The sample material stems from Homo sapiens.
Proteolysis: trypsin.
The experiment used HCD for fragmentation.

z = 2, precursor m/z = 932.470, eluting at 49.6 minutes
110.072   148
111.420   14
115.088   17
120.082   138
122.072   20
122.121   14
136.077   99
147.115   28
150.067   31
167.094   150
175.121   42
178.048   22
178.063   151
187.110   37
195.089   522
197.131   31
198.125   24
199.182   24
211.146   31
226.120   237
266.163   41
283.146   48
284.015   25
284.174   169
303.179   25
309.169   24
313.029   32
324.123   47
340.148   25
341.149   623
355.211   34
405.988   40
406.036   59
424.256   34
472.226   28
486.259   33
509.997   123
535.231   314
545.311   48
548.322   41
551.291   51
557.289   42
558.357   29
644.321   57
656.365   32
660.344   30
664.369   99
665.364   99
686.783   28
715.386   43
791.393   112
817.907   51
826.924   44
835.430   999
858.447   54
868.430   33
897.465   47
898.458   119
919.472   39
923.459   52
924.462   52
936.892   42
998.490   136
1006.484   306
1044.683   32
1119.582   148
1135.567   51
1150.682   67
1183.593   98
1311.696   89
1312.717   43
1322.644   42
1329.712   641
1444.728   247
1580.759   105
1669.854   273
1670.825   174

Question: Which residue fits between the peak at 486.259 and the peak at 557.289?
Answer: The residue matching the gap of 71.030 is alanine (A), residue mass 71.037.

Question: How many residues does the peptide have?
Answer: It contains 17 residues.

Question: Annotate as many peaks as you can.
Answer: Imm-H at 110.072; Imm-F at 120.082; y1 at 147.115; a2 at 167.094; b2 at 195.089; int. PQ-CO at 198.125; int. PL at 211.146; int. PQ at 226.120; y2-H2O at 266.163; y2 at 284.174; int. MAH at 340.148; int. PQD at 341.149; y3 at 355.211; y4 at 486.259; b5 at 535.231; y10-H2O^2 at 551.291; y5 at 557.289; y6 at 644.321; y12-H2O^2 at 656.365; int. PQDPLL at 664.369; y12^2 at 665.364; y7 at 791.393; y15-NH3^2 at 826.924; y15^2 at 835.430; b8 at 858.447; prec-H2O^2 at 923.459; y9 at 1006.484; y10 at 1119.582; y12-H2O at 1311.696; y12 at 1329.712; y13 at 1444.728; b15 at 1580.759; y15 at 1669.854

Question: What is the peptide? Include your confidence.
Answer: GHPQDPLLSQFSAMAHK
P(correct): 99%